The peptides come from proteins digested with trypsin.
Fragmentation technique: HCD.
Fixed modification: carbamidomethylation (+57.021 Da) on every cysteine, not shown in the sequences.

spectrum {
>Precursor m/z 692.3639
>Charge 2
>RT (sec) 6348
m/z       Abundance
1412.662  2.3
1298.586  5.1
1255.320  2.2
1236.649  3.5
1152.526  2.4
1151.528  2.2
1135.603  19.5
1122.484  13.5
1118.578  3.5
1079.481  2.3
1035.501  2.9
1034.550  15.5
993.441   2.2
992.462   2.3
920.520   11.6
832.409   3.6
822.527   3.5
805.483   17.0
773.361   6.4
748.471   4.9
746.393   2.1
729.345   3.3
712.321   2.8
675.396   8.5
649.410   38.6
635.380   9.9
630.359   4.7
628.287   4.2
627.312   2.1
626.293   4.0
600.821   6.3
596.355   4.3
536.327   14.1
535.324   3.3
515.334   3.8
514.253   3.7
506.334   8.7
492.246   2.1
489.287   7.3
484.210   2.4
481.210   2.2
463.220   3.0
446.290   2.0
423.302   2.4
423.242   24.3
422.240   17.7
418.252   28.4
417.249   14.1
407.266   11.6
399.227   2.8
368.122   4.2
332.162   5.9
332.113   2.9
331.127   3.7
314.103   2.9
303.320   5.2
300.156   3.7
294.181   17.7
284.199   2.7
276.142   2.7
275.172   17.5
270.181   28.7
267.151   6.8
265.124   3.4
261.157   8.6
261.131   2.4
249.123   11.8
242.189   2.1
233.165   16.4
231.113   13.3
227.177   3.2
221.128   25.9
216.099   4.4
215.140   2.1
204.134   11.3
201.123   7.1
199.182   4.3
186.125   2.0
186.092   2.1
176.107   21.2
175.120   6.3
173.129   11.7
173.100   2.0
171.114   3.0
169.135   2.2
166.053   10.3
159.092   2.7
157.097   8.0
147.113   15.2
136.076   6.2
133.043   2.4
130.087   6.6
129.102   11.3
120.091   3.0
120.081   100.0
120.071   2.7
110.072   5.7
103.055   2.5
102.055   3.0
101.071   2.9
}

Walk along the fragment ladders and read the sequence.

Precursor: m/z 692.3639; charge: 2+; neutral mass: 1382.713 Da.

Take water plus a proton (19.018) as the start and read the y series from the C-terminus:
y1 147.113: +128.095 = K
y2 294.181: +147.068 = F
y3 407.266: +113.085 = L/I
y4 506.334: +99.068 = V
y5 635.380: +129.046 = E
y6 748.471: +113.091 = L/I
y7 805.483: +57.012 = G
y8 920.520: +115.037 = D
y9 1034.550: +114.030 = N
y10 1135.603: +101.053 = T
y11 1236.649: +101.046 = T
Mass difference, last y ion to MH+: 147.07 = F

Peptide: FTTNDGLEVIFK | calculated mass: 1382.708 Da. Note that the steps do not separate L from I.

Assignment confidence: confident, 99%
Fragment ions:
102.06 immonium E
120.08 immonium F
129.10 y(1)-18
130.09 y(1)-17
147.11 y(1)
221.13 a(2)
231.11 b(2)-18
249.12 b(2)
294.18 y(2)
300.16 int GLE
331.13 int TND
332.16 b(3)-18
399.23 int GLEV
407.27 y(3)
506.33 y(4)
635.38 y(5)
748.47 y(6)
805.48 y(7)
920.52 y(8)
1034.55 y(9)
1118.58 y(10)-17
1135.60 y(10)
1236.65 y(11)